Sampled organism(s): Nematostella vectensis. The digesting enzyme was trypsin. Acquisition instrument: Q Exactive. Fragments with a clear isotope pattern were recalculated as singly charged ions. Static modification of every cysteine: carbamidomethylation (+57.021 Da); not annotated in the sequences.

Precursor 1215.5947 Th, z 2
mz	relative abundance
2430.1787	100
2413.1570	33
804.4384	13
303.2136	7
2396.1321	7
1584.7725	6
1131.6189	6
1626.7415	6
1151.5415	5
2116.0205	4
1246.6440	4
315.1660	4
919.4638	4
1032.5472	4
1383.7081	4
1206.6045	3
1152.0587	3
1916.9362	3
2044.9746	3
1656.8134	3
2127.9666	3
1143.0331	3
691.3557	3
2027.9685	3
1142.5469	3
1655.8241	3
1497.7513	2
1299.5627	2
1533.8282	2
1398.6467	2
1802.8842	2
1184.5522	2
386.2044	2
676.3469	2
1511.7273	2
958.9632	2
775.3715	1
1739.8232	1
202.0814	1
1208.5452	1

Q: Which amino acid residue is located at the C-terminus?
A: Lysine, K.

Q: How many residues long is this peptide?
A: It contains 21 residues.

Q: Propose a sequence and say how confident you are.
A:
#1 NSLAQNFASNHDVLDLCIDRK: secure

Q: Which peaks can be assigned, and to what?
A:
2430.1787,precursor
804.4384,y6
303.2136,y2
1584.7725,y13
1131.6189,y9
1626.7415,b15
2116.0205,y18
1246.6440,y10
315.1660,b3
919.4638,y7
1032.5472,y8
1383.7081,y11
1206.6045,precursor-H2O 2+
1916.9362,y16
2044.9746,y17
1656.8134,y14 iso1
2127.9666,b19
691.3557,y5
2027.9685,y17-NH3
1142.5469,b20 2+
1655.8241,y14
1497.7513,y12
1299.5627,b12
1398.6467,b13
1802.8842,y15
1184.5522,b11
386.2044,b4
1511.7273,b14
958.9632,y16 2+
775.3715,b7
1739.8232,b16
202.0814,b2

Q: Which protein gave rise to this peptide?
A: Bleomycin hydrolase (NEMVEDRAFT_v1g86594, A7RM23), residues 28 to 48.

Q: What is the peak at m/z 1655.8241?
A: m/z 1655.8241 = y14; the last 14 residues (ASNHDVLDLCIDRK), charge 1+.